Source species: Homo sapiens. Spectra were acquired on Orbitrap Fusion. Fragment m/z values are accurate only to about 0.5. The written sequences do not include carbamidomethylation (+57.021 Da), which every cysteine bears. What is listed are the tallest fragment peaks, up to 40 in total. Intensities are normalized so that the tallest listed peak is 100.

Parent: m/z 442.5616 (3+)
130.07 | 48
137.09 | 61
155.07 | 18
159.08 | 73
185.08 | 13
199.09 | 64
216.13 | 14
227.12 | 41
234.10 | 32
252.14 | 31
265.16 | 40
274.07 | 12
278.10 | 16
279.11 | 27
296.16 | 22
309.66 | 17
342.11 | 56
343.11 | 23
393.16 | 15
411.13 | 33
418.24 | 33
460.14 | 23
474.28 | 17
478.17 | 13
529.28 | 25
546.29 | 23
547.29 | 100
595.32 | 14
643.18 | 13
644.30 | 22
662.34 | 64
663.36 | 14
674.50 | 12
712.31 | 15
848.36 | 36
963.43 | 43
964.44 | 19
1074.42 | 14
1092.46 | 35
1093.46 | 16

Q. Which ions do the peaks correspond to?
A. {"155.07": "y1+", "252.14": "y2+", "418.24": "y3+", "547.29": "y4+", "274.07": "y4++", "662.34": "y5+", "848.36": "y6+", "963.43": "y7+", "1092.46": "y8+", "595.32": "y9++", "234.10": "b2+", "478.17": "b4+", "1074.42": "b8+", "137.09": "y1-H2O+", "644.30": "y5-H2O+", "216.13": "b2-H2O+", "460.14": "b4-H2O+", "159.08": "immonium W", "663.36": "y5+ iso1", "964.44": "y7+ iso1", "1093.46": "y8+ iso1"}

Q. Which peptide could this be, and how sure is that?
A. K(+8)PEDWDER(+10)PK(+8)
ID confidence: very strong
Next best: none

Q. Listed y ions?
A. y1, y2, y3, y4, y5, y6, y7, y8 and y9.

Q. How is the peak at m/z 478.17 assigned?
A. m/z 478.17, ion b4+, the first 4 residues (KPED), charge 1+.

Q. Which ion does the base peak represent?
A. At m/z 547.29 the ion is y4+, which denotes the last 4 residues (ERPK), charge 1+.

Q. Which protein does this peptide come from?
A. Calnexin (CANX, P27824), residues 283 to 292.